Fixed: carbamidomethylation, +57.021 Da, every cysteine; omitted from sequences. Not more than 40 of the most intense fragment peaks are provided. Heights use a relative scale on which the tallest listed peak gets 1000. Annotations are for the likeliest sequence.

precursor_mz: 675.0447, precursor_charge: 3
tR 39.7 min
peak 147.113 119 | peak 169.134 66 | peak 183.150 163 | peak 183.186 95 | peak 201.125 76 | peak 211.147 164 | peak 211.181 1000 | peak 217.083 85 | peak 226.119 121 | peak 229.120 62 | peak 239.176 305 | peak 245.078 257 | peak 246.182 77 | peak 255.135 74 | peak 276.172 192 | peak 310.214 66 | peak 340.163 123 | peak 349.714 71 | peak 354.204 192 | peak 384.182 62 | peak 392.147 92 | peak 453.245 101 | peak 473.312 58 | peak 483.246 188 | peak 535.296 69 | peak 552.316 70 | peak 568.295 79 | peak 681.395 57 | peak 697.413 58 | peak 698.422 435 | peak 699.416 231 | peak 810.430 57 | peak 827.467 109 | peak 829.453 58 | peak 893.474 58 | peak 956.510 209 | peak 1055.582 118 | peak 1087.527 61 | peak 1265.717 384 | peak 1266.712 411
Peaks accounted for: 147.11 = y1, 246.18 = y2, 473.31 = y4, 698.42 = y6, 349.71 = y6^2, 827.47 = y7, 956.51 = y8, 1055.58 = y9, 1265.72 = y11, 697.41 = y12^2, 239.18 = b2, 354.20 = b3, 483.25 = b4, 681.40 = y6-17, 810.43 = y7-17, 211.18 = a2, 183.15 = internal PL-28, 201.13 = internal LD-28, 211.15 = internal PL, 217.08 = internal DE-28, 226.12 = internal PQ, 229.12 = internal LD, 245.08 = internal DE, 276.17 = internal FK, 310.21 = internal PLV, 340.16 = internal PQN, 392.15 = internal DEF, 453.25 = internal PQNL, 552.32 = internal PQNLV, 1266.71 = y11+i
Possible sequences: {"(+26)-VLDEFKPLVEEPQNLVK": 0.90}
Modifications: an acetaldehyde adduct on the N-terminus
Calculated mass: 2022.1037 Da
Error: +4.2 ppm
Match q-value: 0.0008
Measured neutral mass: 2022.112 Da

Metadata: Organism of origin: Ursus arctos arctos. Proteins were cut into peptides with trypsin. Mass spectrometer: Q Exactive HF. Fragmentation method: HCD.